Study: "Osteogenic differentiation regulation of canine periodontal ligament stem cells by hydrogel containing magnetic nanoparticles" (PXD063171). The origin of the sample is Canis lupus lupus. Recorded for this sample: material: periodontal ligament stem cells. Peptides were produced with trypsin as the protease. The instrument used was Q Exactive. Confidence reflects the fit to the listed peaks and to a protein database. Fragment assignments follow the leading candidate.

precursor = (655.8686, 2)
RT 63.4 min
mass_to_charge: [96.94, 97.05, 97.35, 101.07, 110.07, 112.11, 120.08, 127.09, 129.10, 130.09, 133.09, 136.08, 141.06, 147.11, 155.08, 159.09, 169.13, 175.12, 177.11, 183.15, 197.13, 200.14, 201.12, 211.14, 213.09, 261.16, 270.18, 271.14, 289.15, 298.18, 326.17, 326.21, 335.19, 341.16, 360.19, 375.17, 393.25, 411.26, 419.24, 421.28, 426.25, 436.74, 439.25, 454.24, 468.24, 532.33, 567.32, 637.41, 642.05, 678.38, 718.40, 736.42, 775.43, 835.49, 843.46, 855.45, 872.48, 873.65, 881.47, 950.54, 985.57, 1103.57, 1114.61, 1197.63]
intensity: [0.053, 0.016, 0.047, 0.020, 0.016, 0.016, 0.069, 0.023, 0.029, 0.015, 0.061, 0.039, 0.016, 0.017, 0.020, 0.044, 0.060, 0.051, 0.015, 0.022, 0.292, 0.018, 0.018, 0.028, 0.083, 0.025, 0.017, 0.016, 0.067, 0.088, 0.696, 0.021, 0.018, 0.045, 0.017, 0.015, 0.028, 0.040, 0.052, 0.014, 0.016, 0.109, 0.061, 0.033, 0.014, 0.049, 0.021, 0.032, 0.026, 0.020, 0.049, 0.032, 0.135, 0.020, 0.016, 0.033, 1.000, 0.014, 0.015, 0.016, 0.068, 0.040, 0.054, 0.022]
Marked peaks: y1 +R 175.12; y3 +LM 419.24; y4 +I 532.33; y5 +W 718.40; y6 +G 775.43; y7 +P 872.48; y7 2+ 436.74; y8 +L 985.57; y9 +E 1114.61; b2 +[Delta:H(2)C(2)]-LG 197.13; b3 +E 326.17; b4 +L 439.25; y7-NH3 855.45; a1 112.11; a2 169.13; a3 298.18; a4 411.26; int PG-CO 127.09; int PG 155.08; int LP-CO 183.15; int LP 211.14; int PGW 341.16; int LPGW 454.24; int PGWIL 567.32; immonium W 159.09
Assignment: [Delta:H(2)C(2)]-LGELPGWILMR [probable, 85%]
Modified residues: an acetaldehyde adduct on the N-terminus; Calculated mass: 1309.7217 Da; Bonds covered: 8 of 10; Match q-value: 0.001; Precursor neutral mass: 1309.723 Da; Order not fixed by the main ion series: L1-G2, L9-M10